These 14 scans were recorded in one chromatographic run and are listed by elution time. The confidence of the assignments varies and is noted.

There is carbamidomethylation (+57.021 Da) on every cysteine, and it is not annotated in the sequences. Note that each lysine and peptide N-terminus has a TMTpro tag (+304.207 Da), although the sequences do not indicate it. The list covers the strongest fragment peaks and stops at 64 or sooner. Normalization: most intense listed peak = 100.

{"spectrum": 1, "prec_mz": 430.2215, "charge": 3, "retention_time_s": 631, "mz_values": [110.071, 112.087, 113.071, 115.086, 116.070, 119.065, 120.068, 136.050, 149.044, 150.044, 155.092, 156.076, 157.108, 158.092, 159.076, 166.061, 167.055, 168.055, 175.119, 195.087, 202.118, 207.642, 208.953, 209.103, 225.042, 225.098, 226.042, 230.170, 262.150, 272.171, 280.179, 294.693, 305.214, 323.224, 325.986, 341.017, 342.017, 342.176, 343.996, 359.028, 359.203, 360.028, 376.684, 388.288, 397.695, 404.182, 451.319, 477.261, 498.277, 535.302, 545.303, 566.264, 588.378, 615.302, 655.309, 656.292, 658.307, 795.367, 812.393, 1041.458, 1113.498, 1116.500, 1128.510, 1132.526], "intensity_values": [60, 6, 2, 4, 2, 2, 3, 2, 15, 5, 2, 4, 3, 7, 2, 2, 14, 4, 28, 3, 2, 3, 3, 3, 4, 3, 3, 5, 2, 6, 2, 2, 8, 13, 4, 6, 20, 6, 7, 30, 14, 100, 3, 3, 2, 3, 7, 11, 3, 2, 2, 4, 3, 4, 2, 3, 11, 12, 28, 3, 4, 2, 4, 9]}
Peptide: GDHCRPSR
P(correct): 70%
Alternative assignments: none
Peak identities:
- y1+, 175.119
- y2+, 262.150
- y3+, 359.203
- y6+, 812.393
- b2+, 477.261
- y1-H2O+, 157.108
- y1-NH3+, 158.092
- y3-NH3+, 342.176
- y4-NH3+, 498.277
- y5-NH3+, 658.307
- y6-NH3+, 795.367
- y6-H2O++, 397.695
- immonium H, 110.071
- immonium R-NH3, 112.087
- whole tag, 305.214

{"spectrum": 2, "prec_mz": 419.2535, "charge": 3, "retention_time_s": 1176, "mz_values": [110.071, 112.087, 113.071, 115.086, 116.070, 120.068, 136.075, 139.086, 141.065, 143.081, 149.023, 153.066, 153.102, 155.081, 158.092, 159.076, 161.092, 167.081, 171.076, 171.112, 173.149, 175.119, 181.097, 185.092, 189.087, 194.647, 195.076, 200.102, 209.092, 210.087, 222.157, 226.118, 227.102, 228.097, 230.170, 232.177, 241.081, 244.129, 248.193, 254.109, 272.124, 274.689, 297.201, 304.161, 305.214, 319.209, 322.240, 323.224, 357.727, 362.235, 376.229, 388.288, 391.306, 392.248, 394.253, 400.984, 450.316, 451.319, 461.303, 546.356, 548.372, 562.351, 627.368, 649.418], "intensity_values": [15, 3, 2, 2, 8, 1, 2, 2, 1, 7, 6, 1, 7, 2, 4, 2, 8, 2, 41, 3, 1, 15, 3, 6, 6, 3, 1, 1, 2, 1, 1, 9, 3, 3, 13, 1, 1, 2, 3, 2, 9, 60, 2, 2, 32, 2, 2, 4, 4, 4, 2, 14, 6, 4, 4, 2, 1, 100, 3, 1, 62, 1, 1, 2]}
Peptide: no confident match

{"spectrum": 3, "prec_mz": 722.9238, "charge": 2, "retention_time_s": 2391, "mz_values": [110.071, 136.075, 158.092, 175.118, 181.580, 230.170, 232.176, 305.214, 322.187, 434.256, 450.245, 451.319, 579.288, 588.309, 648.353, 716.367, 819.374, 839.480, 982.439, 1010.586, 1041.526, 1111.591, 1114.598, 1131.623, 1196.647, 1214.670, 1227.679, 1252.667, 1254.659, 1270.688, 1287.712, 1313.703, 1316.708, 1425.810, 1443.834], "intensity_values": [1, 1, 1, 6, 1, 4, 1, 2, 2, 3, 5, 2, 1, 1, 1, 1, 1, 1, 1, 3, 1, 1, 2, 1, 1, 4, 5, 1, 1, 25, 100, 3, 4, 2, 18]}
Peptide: not identified

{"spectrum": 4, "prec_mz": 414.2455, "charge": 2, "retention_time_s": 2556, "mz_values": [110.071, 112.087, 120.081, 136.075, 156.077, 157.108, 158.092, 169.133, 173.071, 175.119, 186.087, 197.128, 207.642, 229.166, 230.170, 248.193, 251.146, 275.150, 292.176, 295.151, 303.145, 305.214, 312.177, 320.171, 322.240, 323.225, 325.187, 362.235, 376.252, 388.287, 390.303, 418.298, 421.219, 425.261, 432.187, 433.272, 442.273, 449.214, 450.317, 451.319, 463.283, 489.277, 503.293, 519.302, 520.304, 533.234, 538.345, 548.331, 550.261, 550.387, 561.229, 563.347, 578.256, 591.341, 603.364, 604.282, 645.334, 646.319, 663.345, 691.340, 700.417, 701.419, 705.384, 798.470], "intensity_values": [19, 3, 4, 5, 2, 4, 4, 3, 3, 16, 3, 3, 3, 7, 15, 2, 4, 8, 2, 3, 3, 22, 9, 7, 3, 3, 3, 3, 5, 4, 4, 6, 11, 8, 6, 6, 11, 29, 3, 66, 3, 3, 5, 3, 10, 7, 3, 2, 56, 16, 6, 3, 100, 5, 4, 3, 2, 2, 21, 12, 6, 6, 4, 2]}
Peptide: unknown

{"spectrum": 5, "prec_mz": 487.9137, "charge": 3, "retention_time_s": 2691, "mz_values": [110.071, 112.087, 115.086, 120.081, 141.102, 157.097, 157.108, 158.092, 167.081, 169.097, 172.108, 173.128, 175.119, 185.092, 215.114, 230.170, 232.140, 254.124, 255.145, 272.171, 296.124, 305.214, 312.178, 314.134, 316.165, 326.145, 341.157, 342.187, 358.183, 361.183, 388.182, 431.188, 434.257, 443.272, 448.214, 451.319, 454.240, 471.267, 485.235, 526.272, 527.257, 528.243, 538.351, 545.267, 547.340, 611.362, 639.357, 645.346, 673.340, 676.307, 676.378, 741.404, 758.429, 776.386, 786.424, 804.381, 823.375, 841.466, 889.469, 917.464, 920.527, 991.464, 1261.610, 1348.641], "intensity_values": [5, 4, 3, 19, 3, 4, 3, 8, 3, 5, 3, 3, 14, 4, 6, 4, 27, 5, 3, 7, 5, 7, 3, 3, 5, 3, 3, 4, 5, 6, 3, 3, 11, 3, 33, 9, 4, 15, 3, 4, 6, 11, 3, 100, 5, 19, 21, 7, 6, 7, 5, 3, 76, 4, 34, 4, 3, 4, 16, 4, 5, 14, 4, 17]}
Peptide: no reliable match

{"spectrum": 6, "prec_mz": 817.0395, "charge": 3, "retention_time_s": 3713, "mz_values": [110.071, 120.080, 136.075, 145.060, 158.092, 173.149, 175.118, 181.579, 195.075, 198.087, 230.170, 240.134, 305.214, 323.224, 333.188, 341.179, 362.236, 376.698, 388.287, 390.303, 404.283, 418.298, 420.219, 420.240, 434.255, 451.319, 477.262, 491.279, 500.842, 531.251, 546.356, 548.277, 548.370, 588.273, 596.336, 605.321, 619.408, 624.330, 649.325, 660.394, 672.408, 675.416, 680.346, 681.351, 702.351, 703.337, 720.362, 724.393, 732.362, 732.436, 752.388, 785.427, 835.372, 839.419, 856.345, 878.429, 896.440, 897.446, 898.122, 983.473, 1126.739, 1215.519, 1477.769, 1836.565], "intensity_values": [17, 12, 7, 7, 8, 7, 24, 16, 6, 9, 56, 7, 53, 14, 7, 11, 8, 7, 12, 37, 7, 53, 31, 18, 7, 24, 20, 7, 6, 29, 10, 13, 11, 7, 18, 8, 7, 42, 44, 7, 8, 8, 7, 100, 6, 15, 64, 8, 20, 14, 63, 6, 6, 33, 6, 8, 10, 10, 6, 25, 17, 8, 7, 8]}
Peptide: unknown

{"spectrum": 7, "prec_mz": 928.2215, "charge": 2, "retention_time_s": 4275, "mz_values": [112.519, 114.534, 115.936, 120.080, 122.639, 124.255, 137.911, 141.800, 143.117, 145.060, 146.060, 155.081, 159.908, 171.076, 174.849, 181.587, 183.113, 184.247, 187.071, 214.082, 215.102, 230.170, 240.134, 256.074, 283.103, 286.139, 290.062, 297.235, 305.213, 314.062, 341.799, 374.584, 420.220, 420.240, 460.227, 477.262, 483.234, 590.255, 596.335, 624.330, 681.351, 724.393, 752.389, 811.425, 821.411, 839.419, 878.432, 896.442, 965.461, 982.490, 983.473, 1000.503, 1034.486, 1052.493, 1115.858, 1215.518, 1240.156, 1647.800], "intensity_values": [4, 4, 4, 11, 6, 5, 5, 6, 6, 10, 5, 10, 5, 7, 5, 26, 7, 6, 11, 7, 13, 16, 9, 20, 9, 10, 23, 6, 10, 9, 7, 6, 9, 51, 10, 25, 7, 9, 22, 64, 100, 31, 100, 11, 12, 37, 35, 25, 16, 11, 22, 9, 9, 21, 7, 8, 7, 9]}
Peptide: no peptide assigned

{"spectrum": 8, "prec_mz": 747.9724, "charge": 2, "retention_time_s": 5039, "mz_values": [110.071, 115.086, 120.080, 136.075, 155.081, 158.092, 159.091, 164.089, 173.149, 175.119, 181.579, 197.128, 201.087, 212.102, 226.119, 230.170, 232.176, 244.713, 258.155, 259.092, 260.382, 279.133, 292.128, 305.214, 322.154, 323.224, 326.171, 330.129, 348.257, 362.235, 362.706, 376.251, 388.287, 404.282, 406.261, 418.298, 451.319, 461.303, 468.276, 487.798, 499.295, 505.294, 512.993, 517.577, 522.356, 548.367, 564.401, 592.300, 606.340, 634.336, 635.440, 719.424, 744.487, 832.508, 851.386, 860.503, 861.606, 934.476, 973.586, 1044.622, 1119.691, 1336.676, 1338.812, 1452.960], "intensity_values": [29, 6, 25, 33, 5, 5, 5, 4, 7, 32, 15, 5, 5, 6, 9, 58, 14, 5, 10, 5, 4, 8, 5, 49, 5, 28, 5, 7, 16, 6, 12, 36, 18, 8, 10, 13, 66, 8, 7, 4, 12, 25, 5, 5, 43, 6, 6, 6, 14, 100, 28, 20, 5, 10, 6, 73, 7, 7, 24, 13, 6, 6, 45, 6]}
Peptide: AEEIIIAK
P(correct): 80%
Alternative assignments: none
Peak identities:
- y1+, 451.319
- y2+, 522.356
- y3+, 635.440
- y5+, 861.606
- y7+, 1119.691
- b1+, 376.251
- b2+, 505.294
- b3+, 634.336
- b5+, 860.503
- b6+, 973.586
- b7+, 1044.622
- a1+, 348.257
- a3+, 606.340
- a5+, 832.508
- EE internal, 259.092
- whole tag, 305.214

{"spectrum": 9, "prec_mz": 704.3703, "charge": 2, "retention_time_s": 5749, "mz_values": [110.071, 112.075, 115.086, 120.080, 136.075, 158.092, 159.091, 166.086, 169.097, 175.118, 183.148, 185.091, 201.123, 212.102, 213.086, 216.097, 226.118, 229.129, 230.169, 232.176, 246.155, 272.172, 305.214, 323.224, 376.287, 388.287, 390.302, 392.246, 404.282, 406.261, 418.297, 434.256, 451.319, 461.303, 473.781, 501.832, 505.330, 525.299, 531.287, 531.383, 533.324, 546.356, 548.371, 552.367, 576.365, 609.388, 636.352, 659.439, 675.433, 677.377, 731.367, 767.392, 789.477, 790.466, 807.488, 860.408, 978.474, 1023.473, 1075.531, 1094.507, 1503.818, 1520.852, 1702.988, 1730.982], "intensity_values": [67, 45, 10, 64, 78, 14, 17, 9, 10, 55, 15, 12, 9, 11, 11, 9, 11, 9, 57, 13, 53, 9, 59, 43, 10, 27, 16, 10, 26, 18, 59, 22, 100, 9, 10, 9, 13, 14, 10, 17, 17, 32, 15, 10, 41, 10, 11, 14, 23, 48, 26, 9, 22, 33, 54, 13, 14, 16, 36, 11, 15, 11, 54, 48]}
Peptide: unidentified

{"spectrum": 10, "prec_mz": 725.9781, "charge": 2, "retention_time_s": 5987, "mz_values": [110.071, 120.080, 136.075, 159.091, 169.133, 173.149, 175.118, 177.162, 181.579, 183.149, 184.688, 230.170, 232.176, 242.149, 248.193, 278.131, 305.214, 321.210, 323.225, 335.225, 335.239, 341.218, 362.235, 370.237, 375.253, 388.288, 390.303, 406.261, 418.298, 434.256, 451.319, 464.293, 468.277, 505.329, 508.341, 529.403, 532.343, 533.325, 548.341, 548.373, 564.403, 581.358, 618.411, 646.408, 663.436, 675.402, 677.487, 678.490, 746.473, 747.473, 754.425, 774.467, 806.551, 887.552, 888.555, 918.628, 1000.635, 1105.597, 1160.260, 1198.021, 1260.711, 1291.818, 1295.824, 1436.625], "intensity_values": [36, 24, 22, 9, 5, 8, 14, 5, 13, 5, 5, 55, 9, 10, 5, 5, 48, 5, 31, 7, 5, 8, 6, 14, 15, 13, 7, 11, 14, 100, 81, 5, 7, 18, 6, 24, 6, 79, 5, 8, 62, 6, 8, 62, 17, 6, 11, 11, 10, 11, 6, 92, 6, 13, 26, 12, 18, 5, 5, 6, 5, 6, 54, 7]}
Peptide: EVIQLIK
P(correct): 50%
Alternative assignments: EVLQLLK (confidence 10%); EVLQILK (confidence 10%); EVIQILK (confidence 10%)
Peak identities (first sequence):
- y1+, 451.319
- y2+, 564.403
- y3+, 677.487
- y5+, 918.628
- b1+, 434.256
- b2+, 533.325
- b3+, 646.408
- b4+, 774.467
- b5+, 887.552
- b6+, 1000.635
- a1+, 406.261
- a2+, 505.329
- a3+, 618.411
- a4+, 746.473
- IQ internal, 242.149
- VIQ internal, 341.218
- whole tag, 305.214

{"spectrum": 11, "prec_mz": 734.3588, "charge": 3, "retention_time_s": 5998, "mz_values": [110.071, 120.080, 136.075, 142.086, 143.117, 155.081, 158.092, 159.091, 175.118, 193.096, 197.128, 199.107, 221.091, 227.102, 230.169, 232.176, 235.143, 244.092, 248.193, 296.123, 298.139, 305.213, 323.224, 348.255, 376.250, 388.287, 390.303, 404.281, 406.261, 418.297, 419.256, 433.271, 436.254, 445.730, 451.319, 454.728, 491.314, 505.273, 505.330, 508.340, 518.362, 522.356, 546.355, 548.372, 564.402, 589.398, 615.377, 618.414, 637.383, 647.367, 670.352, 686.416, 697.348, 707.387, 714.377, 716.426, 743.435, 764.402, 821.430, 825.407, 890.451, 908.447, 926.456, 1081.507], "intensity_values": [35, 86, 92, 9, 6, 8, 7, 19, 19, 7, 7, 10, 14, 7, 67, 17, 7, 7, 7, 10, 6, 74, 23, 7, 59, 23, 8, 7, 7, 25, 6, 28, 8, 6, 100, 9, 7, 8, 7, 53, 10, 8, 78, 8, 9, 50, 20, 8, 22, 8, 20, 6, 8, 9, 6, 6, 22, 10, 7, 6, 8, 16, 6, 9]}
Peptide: no reliable match

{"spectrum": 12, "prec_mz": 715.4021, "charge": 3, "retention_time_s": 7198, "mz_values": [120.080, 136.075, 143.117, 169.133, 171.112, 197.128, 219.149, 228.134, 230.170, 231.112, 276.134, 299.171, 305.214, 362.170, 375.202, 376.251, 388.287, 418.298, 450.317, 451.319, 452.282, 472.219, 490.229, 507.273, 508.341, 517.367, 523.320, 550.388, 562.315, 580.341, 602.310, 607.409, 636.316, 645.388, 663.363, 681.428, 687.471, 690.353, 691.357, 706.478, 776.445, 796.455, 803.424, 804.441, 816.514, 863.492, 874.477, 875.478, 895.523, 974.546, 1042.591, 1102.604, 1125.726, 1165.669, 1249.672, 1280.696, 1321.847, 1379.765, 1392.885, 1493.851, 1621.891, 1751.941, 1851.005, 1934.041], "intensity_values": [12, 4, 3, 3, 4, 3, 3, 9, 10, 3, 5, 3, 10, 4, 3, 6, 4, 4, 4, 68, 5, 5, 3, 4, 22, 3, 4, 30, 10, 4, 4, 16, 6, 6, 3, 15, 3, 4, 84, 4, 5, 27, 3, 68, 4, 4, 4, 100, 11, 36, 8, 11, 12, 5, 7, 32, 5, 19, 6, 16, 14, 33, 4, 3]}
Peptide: unknown
Some peaks fit a peptide that may have been co-isolated: SDEPKDVIEEVTQAVVGK (4+), giving y1+ 451.319, b2+ 507.273, y2+ 508.341, y3+ 607.409, b3+ 636.316, y4+ 706.478, b5+ 1165.669, b6+ 1280.696, b7+ 1379.765, b9+ 1621.891

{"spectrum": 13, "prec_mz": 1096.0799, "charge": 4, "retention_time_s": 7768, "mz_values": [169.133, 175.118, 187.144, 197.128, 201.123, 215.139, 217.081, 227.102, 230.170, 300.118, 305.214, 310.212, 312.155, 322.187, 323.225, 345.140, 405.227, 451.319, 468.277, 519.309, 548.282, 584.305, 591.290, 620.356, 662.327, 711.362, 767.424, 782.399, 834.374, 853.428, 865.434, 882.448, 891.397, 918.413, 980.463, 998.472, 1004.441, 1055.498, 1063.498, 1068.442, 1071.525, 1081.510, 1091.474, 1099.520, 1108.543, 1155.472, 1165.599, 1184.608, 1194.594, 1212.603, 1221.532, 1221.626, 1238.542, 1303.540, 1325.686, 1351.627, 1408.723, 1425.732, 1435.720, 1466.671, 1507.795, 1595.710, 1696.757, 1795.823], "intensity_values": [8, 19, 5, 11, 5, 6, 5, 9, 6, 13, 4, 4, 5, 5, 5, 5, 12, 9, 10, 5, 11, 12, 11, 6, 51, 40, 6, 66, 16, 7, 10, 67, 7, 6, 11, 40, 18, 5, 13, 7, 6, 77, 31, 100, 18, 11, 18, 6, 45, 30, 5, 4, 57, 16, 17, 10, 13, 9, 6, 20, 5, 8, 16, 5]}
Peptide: no confident match
Some peaks fit a peptide that may have been co-isolated: YDQATDTILTVTENIFSSM(+15.99)GDAGEMVR (3+), giving y1+ 175.118, y3+ 405.227, y5+ 591.290, y6+ 662.327, b3+ 711.362, b4+ 782.399, y8+ 834.374, b6+ 998.472, y10+ 1068.442, b7+ 1099.520, y11+ 1155.472, b8+ 1212.603, b9+ 1325.686

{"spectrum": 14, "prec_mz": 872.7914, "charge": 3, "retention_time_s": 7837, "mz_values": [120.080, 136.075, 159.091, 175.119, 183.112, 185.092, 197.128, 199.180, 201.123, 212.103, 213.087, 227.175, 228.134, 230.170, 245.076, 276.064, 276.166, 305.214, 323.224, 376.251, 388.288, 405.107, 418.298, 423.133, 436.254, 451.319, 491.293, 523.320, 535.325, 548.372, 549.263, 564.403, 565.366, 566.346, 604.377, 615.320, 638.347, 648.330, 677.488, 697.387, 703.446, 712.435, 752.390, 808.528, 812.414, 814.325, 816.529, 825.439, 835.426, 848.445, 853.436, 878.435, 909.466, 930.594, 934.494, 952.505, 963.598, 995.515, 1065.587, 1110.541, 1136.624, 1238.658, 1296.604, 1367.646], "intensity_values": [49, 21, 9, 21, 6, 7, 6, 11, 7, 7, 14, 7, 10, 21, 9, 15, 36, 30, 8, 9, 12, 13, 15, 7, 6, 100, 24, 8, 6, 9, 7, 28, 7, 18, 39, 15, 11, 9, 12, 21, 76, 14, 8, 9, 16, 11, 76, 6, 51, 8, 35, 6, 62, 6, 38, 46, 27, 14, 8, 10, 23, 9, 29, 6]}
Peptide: WLVLFCDEINLPDMDK
P(correct): 99%
Alternative assignments: none
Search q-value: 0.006
Peak identities:
- y1+, 451.319
- y2+, 566.346
- y3+, 697.387
- y4+, 812.414
- y5+, 909.466
- b1+, 491.293
- b2+, 604.377
- b3+, 703.446
- b4+, 816.529
- b5+, 963.598
- b7+, 1238.658
- PD-CO internal, 185.092
- PD internal, 213.087
- IN internal, 228.134
- DE internal, 245.076
- CD internal, 276.064
- CDE internal, 405.107
- FCD internal, 423.133
- immonium F, 120.080
- immonium W, 159.091
- whole tag, 305.214

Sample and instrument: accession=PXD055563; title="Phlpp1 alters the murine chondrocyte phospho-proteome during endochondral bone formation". Sample from Mus musculus. Recorded for this sample: material: chondrocytes; extract: total protein (unenriched); fraction: 03. The proteins were cleaved with trypsin. What were the spectra measured on? Orbitrap Fusion Lumos.